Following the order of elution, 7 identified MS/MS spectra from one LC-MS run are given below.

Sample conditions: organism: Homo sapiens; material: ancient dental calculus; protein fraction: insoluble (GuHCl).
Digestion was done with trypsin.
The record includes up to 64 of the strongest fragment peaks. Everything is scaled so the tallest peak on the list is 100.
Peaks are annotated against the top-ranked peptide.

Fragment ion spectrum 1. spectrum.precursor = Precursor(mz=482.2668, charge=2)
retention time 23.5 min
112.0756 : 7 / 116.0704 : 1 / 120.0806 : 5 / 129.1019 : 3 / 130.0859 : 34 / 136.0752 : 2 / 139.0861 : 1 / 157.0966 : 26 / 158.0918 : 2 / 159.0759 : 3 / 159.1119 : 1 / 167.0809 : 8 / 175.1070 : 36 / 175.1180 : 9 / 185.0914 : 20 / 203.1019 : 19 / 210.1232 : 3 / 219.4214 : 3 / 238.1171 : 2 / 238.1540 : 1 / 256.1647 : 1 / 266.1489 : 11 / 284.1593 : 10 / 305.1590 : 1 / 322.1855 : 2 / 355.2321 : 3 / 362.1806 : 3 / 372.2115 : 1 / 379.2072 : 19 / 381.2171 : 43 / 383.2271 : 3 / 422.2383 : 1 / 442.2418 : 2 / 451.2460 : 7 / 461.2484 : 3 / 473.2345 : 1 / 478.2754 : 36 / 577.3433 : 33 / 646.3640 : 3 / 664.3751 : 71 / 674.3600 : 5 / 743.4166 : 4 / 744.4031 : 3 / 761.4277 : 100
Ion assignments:
| m/z | ion |
|---|---|
| 120.0806 | immonium F |
| 129.1019 | internal VG-CO |
| 157.0966 | internal VG |
| 158.0918 | y1-NH3 |
| 175.1070 | a2 |
| 175.1180 | y1 |
| 185.0914 | b2-H2O |
| 203.1019 | b2 |
| 256.1647 | internal VVG |
| 266.1489 | internal PSV-H2O |
| 284.1593 | internal PSV |
| 305.1590 | y2-NH3 |
| 322.1855 | y2 |
| 362.1806 | y3-NH3 |
| 372.2115 | y7-H2O++ |
| 379.2072 | y3 |
| 381.2171 | y7++ |
| 383.2271 | internal PSVV |
| 461.2484 | y4-NH3 |
| 478.2754 | y4 |
| 577.3433 | y5 |
| 646.3640 | y6-H2O |
| 664.3751 | y6 |
| 743.4166 | y7-H2O |
| 744.4031 | y7-NH3 |
| 761.4277 | y7 |
ID: TTPSVVGFR (very high)
Calculated monoisotopic mass: 962.5185 Da; Precursor error: +0.5 ppm; Matched intensity: 84%; Observed mass: 962.519 Da; Residues whose order the peaks leave open: none

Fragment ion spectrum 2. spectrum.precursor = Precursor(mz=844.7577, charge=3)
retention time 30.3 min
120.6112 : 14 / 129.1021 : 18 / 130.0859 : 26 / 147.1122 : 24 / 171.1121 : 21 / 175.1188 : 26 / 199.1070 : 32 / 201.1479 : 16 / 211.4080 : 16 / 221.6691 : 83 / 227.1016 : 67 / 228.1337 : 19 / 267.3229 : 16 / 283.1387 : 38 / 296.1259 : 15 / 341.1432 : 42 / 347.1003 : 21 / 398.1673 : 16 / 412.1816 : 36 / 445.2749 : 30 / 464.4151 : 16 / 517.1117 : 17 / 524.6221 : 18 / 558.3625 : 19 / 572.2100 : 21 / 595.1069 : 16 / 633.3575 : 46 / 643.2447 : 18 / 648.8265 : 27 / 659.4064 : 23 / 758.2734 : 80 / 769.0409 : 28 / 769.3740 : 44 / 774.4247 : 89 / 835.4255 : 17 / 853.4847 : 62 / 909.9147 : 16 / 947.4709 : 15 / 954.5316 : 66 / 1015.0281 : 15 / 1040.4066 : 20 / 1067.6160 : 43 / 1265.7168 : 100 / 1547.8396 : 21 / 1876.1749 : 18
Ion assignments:
| m/z | ion |
|---|---|
| 129.1021 | y1-H2O |
| 130.0859 | y1-NH3 |
| 147.1122 | y1 |
| 171.1121 | internal LG |
| 199.1070 | internal PT |
| 227.1016 | internal PE |
| 228.1337 | b3 |
| 283.1387 | internal PAN |
| 341.1432 | internal PEN |
| 347.1003 | internal C[Carbamidomethyl]AD |
| 398.1673 | internal DPAN |
| 412.1816 | internal PENA |
| 445.2749 | y5 |
| 558.3625 | y6 |
| 572.2100 | internal PENAC[Carbamidomethyl] |
| 633.3575 | y13++ |
| 643.2447 | internal PENAC[Carbamidomethyl]A |
| 659.4064 | y7 |
| 769.0409 | y23+++ |
| 769.3740 | y23+++ isotope |
| 774.4247 | y16++ |
| 853.4847 | y9 |
| 947.4709 | y19++ |
| 954.5316 | y10 |
| 1067.6160 | y11 |
| 1265.7168 | y13 |
| 1547.8396 | y16 |
ID: AGVPENAC[Carbamidomethyl]ADPANPTLTGHTLGAGLK (high)
Calculated monoisotopic mass: 2531.2438 Da; Precursor error: +2.9 ppm; Matched intensity: 69%; Observed mass: 2531.251 Da; Residues whose order the peaks leave open: A1-V3, P4-A7, C8-D10, P11-N13, P14-T15, G18-H19, G22-L25

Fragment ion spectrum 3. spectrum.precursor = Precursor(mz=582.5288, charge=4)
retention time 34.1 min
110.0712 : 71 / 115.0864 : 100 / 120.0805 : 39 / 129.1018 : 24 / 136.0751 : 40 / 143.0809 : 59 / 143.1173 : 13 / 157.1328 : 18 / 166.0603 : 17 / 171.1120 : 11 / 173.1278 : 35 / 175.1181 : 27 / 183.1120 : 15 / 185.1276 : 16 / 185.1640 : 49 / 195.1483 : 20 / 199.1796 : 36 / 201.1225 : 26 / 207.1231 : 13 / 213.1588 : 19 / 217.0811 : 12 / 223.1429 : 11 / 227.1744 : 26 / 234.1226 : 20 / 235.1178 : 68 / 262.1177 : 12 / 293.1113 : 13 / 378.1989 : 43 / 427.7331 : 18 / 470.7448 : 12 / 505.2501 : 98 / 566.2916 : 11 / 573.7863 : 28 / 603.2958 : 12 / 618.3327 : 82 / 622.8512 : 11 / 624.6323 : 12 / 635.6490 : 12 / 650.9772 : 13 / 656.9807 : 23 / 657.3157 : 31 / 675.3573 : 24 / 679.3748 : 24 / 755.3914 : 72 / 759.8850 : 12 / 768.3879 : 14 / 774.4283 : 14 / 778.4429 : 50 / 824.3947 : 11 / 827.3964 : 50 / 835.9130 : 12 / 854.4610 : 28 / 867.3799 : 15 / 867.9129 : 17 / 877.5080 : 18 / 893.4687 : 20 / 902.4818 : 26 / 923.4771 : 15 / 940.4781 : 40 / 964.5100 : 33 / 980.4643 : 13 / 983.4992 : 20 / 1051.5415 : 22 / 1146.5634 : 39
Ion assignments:
| m/z | ion |
|---|---|
| 110.0712 | immonium H |
| 115.0864 | a2 |
| 136.0751 | immonium Y |
| 143.0809 | b2 |
| 143.1173 | internal IG-CO |
| 171.1120 | internal IG |
| 173.1278 | internal SI-CO |
| 175.1181 | y1 |
| 183.1120 | internal SI-H2O |
| 201.1225 | internal SI |
| 207.1231 | internal PH-CO |
| 217.0811 | internal TD |
| 235.1178 | internal PH |
| 293.1113 | internal YE |
| 378.1989 | y6++ |
| 427.7331 | y7++ |
| 505.2501 | y4 |
| 573.7863 | y9++ |
| 618.3327 | y5 |
| 624.6323 | y16+++ |
| 656.9807 | y17+++ |
| 657.3157 | y17+++ isotope |
| 755.3914 | y6 |
| 824.3947 | y14++ |
| 835.9130 | y15-CH4SO++ |
| 854.4610 | y7 |
| 867.9129 | y15++ |
| 983.4992 | y8 |
| 1146.5634 | y9 |
ID: AATDPHSGPM[Oxidation]SIYEVHIGSWR (very high)
Calculated monoisotopic mass: 2326.0801 Da; Precursor error: +2.6 ppm; Matched intensity: 57%; Observed mass: 2326.086 Da; Residues whose order the peaks leave open: T3-D4, G8-I12, G18-W20

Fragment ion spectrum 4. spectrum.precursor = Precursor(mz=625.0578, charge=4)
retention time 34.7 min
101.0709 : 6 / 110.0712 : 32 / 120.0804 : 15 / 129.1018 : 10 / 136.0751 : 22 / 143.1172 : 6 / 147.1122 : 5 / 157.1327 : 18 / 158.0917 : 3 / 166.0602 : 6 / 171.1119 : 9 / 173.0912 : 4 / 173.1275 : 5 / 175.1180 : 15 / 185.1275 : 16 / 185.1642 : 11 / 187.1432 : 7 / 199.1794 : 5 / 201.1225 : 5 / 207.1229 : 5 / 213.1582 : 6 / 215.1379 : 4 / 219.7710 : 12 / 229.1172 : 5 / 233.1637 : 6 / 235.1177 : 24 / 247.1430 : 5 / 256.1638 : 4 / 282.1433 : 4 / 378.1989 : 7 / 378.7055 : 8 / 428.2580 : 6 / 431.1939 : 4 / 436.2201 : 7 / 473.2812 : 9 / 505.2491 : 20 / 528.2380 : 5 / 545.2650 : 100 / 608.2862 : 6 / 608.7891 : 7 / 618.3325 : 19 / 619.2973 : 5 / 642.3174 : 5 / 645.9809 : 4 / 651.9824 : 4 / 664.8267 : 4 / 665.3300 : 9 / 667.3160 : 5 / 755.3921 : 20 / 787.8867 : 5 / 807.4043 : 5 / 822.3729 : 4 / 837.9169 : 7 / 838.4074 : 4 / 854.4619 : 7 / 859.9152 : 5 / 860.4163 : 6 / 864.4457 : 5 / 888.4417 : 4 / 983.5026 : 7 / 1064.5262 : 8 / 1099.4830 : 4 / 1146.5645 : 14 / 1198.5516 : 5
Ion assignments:
| m/z | ion |
|---|---|
| 110.0712 | immonium H |
| 136.0751 | immonium Y |
| 143.1172 | internal IG-CO |
| 158.0917 | y1-NH3 |
| 171.1119 | internal IG |
| 173.0912 | internal AT |
| 173.1275 | internal SI-CO |
| 175.1180 | y1 |
| 201.1225 | internal SI |
| 207.1229 | internal PH-CO |
| 229.1172 | internal EV |
| 235.1177 | internal PH |
| 378.1989 | y6++ |
| 505.2491 | y4 |
| 528.2380 | b5-NH3 |
| 545.2650 | b5 |
| 618.3325 | y5 |
| 619.2973 | y16+++ |
| 642.3174 | b6 |
| 665.3300 | y11-NH3++ |
| 667.3160 | b13-H2O++ |
| 755.3921 | y6 |
| 787.8867 | y13++ |
| 822.3729 | b15++ |
| 854.4619 | y7 |
| 859.9152 | y15++ |
| 860.4163 | y15++ isotope |
| 983.5026 | y8 |
| 1146.5645 | y9 |
ID: RATTDPHSGPMSIYEVHIGSWR (very high)
Calculated monoisotopic mass: 2496.1968 Da; Precursor error: +2.1 ppm; Matched intensity: 61%; Observed mass: 2496.202 Da; Residues whose order the peaks leave open: R1-D5, S8-G9, P10-I13, G19-W21

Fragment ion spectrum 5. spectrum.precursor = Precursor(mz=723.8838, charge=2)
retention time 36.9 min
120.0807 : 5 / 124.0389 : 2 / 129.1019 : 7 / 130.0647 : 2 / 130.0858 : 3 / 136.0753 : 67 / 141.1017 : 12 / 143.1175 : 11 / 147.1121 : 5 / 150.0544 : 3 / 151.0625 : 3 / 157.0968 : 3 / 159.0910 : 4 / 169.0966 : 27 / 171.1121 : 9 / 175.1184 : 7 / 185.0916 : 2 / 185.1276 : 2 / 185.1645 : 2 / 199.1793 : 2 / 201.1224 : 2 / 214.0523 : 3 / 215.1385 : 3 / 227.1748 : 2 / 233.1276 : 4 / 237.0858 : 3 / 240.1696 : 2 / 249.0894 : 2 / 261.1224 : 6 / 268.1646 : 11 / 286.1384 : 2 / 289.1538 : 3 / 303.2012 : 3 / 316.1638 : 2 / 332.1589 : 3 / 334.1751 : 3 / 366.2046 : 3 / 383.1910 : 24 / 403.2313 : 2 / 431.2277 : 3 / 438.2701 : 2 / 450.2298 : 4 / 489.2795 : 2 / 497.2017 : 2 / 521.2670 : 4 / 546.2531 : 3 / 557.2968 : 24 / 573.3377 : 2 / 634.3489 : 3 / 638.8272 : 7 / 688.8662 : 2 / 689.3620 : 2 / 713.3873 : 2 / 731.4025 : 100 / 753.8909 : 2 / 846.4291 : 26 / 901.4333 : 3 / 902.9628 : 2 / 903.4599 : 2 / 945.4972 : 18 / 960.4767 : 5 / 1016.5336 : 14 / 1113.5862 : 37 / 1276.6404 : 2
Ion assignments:
| m/z | ion |
|---|---|
| 136.0753 | immonium Y |
| 141.1017 | internal PA-CO |
| 143.1175 | a2 |
| 169.0966 | internal PA |
| 171.1121 | b2 |
| 175.1184 | y1 |
| 185.1276 | internal LA |
| 233.1276 | internal YP-CO |
| 261.1224 | internal YP |
| 268.1646 | internal PAV |
| 286.1384 | internal AVD |
| 316.1638 | b3-H2O |
| 332.1589 | internal YPA |
| 334.1751 | b3 |
| 366.2046 | y7++ |
| 383.1910 | internal PAVD |
| 403.2313 | a4 |
| 431.2277 | b4 |
| 450.2298 | y4 |
| 521.2670 | y5 |
| 557.2968 | y11++ |
| 634.3489 | y6 |
| 638.8272 | y12++ |
| 713.3873 | y7-H2O |
| 731.4025 | y7 |
| 846.4291 | y8 |
| 945.4972 | y9 |
| 1016.5336 | y10 |
| 1113.5862 | y11 |
| 1276.6404 | y12 |
ID: GIYPAVDPLASTSR (very high)
Calculated monoisotopic mass: 1445.7514 Da; Precursor error: +1.1 ppm; Matched intensity: 83%; Observed mass: 1445.753 Da; Residues whose order the peaks leave open: G1-I2, S11-S13

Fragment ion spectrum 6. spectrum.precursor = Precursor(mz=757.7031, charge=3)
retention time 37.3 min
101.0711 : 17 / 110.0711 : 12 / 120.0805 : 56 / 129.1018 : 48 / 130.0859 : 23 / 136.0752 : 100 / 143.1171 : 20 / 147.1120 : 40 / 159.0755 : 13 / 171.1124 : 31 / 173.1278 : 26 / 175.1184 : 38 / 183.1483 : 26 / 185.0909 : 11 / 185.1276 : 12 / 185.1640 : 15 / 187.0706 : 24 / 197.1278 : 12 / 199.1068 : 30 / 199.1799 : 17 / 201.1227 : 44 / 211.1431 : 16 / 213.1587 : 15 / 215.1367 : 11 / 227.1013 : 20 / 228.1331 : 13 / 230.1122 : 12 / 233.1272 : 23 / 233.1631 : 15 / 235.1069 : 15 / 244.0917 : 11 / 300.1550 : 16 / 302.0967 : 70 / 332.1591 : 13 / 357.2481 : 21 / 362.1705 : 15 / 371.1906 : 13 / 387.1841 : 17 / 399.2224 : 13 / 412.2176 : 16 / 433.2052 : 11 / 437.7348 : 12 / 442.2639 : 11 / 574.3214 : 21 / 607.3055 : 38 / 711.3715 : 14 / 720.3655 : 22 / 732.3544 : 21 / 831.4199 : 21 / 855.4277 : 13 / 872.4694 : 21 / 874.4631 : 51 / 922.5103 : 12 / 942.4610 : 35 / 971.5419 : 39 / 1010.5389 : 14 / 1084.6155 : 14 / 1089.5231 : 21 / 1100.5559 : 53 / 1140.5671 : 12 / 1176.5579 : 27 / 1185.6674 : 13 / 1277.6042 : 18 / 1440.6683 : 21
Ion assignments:
| m/z | ion |
|---|---|
| 101.0711 | immonium Q |
| 110.0711 | immonium H |
| 120.0805 | immonium F |
| 129.1018 | y1-H2O |
| 130.0859 | y1-NH3 |
| 136.0752 | immonium Y |
| 147.1120 | y1 |
| 171.1124 | a2 |
| 199.1068 | b2 |
| 300.1550 | internal GEL |
| 332.1591 | internal PYA |
| 362.1705 | b3 |
| 371.1906 | internal AGEL |
| 399.2224 | internal GELV |
| 433.2052 | b4 |
| 574.3214 | y5 |
| 711.3715 | y6 |
| 732.3544 | b7 |
| 831.4199 | b8 |
| 855.4277 | y8 |
| 942.4610 | y9 |
| 1089.5231 | y10 |
| 1176.5579 | y11 |
| 1277.6042 | y12 |
| 1440.6683 | y13 |
ID: TPYAGELVYTSFSGSHQDAIK (very high)
Calculated monoisotopic mass: 2270.0855 Da; Precursor error: +0.9 ppm; Matched intensity: 43%; Observed mass: 2270.087 Da; Residues whose order the peaks leave open: T1-P2, G5-L7, G14-S15, Q17-I20

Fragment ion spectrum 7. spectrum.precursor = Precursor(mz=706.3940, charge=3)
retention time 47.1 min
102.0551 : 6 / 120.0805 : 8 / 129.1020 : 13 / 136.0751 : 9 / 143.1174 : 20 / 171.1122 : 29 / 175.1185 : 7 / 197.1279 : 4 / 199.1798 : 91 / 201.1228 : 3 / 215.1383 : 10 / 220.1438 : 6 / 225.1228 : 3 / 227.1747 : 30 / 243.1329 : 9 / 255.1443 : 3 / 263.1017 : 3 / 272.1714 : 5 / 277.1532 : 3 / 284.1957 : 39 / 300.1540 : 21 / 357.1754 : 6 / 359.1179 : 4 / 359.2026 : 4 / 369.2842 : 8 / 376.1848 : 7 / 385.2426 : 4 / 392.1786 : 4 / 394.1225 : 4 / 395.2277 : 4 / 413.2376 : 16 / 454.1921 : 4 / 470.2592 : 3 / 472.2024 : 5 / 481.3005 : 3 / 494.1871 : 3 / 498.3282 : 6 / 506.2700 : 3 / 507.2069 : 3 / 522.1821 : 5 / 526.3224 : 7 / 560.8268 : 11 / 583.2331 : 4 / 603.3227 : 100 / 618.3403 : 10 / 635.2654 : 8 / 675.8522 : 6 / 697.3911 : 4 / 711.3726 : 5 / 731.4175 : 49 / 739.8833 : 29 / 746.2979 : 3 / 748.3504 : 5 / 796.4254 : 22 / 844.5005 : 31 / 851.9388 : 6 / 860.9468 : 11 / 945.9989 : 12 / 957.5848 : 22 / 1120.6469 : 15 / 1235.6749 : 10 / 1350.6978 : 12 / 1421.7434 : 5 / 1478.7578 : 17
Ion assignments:
| m/z | ion |
|---|---|
| 102.0551 | immonium E |
| 120.0805 | immonium F |
| 136.0751 | immonium Y |
| 143.1174 | internal IG-CO |
| 171.1122 | internal IG |
| 175.1185 | y1 |
| 199.1798 | a2 |
| 215.1383 | internal LE-CO |
| 225.1228 | internal LE-H2O |
| 227.1747 | b2 |
| 243.1329 | internal LE |
| 255.1443 | y2-NH3 |
| 272.1714 | y2 |
| 277.1532 | internal YL |
| 284.1957 | b3 |
| 300.1540 | internal GLE |
| 357.1754 | internal LGAD |
| 359.1179 | internal GADD |
| 359.2026 | y3 |
| 392.1786 | internal DYL |
| 394.1225 | internal DDY |
| 413.2376 | internal IGLE |
| 498.3282 | a5 |
| 506.2700 | y4 |
| 507.2069 | internal DDYL |
| 526.3224 | b5 |
| 560.8268 | y9++ |
| 603.3227 | y5 |
| 618.3403 | y10++ |
| 675.8522 | y11++ |
| 711.3726 | y12++ |
| 731.4175 | y6 |
| 739.8833 | y13++ |
| 796.4254 | y14++ |
| 844.5005 | y7 |
| 851.9388 | y15-H2O++ |
| 860.9468 | y15++ |
| 945.9989 | y17++ |
| 957.5848 | y8 |
| 1120.6469 | y9 |
| 1235.6749 | y10 |
| 1350.6978 | y11 |
| 1421.7434 | y12 |
| 1478.7578 | y13 |
ID: IIGLELGADDYLIKPFSPR (very high)
Calculated monoisotopic mass: 2116.1568 Da; Precursor error: +1.6 ppm; Matched intensity: 88%; Observed mass: 2116.160 Da; Residues whose order the peaks leave open: none